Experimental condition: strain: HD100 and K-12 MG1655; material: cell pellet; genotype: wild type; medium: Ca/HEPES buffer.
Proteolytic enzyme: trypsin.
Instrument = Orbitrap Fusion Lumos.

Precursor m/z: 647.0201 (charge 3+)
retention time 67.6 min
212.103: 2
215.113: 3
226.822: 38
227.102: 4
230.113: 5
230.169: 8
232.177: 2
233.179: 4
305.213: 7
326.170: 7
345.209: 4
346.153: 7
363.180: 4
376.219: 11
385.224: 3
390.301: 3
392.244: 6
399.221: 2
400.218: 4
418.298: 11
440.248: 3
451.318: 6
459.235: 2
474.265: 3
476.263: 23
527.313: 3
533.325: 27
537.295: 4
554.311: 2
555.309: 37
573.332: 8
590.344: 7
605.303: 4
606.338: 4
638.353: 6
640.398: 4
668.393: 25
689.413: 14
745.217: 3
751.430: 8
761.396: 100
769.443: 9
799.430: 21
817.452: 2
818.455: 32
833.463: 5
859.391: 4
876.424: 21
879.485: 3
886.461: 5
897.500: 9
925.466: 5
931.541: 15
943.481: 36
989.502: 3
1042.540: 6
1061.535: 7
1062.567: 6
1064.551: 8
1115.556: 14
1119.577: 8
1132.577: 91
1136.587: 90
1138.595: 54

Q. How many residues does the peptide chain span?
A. The peptide has 15 residues.

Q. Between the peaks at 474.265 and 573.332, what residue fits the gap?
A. That is a gap of 99.067, so it matches valine (V) (residue mass 99.068).

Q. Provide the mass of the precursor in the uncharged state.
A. Neutral mass: 1938.038 Da; formula: (m/z − 1.00728) × 3.

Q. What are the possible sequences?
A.
  [TMTpro]-SYITQVGSPEVLADR (99%)

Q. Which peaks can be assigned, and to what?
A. 555.309 [b2]; 943.481 [y9]; 668.393 [b3]; 799.430 [y7]; 769.443 [b4]; 897.500 [b5]; 751.430 [b4-H2O]; 573.332 [y5]; 305.213 [whole tag]; 326.170 [PEV internal]; 1042.540 [y10]; 392.244 [b1]; 925.466 [y9-H2O]; 886.461 [y8]; 537.295 [b2-H2O]; 400.218 [y7++]; 640.398 [a3]; 474.265 [y4]; 879.485 [b5-H2O]; 527.313 [a2]; 399.221 [VLAD internal]

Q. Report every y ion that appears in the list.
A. y4, y5, y7, y8, y9 and y10.

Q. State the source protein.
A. Uncharacterized protein (Bd3026, Q6MIW9), residues 485 to 499.